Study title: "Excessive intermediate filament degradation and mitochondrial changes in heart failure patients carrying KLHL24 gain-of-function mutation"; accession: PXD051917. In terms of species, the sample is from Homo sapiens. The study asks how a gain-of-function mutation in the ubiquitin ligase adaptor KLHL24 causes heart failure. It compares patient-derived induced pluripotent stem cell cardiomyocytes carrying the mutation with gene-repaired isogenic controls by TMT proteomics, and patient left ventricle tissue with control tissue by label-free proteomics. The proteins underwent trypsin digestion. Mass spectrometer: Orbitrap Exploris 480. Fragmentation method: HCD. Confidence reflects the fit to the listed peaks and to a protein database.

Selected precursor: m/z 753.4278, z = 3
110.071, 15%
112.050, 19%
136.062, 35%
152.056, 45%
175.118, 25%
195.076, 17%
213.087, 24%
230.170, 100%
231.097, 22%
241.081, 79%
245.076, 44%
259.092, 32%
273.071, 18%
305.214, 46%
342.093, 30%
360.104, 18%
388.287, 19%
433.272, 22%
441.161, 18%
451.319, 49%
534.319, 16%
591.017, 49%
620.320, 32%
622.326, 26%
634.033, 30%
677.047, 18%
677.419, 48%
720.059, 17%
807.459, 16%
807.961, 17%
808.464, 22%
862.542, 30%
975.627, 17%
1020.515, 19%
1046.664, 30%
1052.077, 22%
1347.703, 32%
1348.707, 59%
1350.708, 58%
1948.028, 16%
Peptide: [+304.2071]-QTIEEDK[+304.2071]EPEK[+304.2071]
Estimated confidence: 90%
Competing matches: none
Modifications: a TMTpro tag on the N-terminus, a TMTpro tag on K7 and a TMTpro tag on K11 | Elemental formula: C80[13C]21H167N17[15N]6O33 | Error: -0.3 ppm | Bond coverage: 5 of 10 | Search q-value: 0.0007 | Protein: Protein PALS1 (PALS1, Q8N3R9) | Protein positions: 421-431 | Observed mass: 2257.262 Da
Labelled peaks:
110.071, 15% = none
112.050, 19% = none
136.062, 35% = none
152.056, 45% = none
175.118, 25% = none
195.076, 17% = none
213.087, 24% = none
230.170, 100% = none
231.097, 22% = none
241.081, 79% = none
245.076, 44% = none
259.092, 32% = none
273.071, 18% = none
305.214, 46% = cleaved tag
342.093, 30% = none
360.104, 18% = none
388.287, 19% = none
433.272, 22% = b1
441.161, 18% = none
451.319, 49% = y1
534.319, 16% = b2
591.017, 49% = none
620.320, 32% = none
622.326, 26% = none
634.033, 30% = none
677.047, 18% = none
677.419, 48% = y3
720.059, 17% = none
807.459, 16% = none
807.961, 17% = none
808.464, 22% = none
862.542, 30% = none
975.627, 17% = none
1020.515, 19% = b6
1046.664, 30% = none
1052.077, 22% = none
1347.703, 32% = none
1348.707, 59% = none
1350.708, 58% = none
1948.028, 16% = none